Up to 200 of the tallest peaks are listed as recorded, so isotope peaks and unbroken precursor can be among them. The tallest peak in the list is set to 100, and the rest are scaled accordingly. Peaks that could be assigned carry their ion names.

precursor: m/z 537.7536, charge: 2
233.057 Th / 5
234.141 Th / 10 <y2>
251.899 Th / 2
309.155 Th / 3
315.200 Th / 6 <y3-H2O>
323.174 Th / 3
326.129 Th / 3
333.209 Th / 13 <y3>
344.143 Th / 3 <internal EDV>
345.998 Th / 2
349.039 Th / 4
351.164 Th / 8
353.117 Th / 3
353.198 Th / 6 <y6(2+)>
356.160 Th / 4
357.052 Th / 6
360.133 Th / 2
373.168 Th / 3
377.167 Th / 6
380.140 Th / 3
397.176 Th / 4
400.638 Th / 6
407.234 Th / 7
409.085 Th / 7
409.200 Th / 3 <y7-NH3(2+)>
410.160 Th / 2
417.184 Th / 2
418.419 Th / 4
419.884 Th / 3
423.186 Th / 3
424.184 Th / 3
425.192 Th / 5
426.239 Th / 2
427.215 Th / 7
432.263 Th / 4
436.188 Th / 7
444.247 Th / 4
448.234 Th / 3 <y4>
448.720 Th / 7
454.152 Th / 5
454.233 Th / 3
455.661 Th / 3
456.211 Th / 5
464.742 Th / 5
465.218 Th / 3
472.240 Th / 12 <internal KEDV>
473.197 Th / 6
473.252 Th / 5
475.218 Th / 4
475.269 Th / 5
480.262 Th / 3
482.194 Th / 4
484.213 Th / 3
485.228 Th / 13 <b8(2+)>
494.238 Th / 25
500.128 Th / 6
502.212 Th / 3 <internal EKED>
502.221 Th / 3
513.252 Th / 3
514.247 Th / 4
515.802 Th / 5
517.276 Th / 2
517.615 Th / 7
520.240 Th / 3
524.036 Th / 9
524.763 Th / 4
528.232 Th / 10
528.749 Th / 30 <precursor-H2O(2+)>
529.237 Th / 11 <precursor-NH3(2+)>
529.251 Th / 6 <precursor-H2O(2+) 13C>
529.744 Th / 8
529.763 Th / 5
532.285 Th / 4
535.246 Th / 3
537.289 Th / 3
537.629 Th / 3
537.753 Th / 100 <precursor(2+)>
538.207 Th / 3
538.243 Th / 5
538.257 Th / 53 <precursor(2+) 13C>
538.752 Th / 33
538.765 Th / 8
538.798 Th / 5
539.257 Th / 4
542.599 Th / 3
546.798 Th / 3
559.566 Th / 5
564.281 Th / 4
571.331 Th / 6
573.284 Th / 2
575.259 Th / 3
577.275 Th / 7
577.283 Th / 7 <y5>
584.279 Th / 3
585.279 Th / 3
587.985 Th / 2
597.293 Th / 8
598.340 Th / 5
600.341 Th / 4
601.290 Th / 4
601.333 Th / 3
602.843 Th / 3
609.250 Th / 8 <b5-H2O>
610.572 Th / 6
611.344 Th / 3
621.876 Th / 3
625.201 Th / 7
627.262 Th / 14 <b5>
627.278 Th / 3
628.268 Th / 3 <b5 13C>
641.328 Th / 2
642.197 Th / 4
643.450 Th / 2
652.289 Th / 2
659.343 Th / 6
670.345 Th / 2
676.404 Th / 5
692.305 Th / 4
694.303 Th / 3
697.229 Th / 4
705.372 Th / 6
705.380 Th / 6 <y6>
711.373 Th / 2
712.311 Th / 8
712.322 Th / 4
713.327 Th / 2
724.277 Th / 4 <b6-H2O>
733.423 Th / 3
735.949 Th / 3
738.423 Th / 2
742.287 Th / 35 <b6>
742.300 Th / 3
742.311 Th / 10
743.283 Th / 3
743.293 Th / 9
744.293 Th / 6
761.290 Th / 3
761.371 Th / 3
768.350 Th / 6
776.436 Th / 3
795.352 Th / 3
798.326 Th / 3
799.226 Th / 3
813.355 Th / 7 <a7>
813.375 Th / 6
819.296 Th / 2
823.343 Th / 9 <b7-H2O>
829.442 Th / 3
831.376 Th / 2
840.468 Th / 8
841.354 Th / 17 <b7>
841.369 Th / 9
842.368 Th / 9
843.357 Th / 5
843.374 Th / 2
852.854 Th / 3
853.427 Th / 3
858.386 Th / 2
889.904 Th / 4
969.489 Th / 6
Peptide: (-17.03)-QEEKEDVKS
Match confidence: 0.99
Bonds covered: 6 of 8; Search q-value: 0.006; Protein match: ATP synthase peripheral stalk subunit d, mitochondrial (Atp5pd, Q9DCX2); Protein positions: 92-100; Measured neutral mass: 1073.493 Da; Stretches of unproven order: Q1-E3

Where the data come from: Sample from Mus musculus. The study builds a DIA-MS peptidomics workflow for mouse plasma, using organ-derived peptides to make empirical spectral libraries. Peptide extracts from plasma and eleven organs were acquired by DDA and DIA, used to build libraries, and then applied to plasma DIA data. Sample conditions: material: cerebellum; extract: endogenous peptide extract. Digestion: none; peptides measured without protease treatment. The data come from timsTOF HT.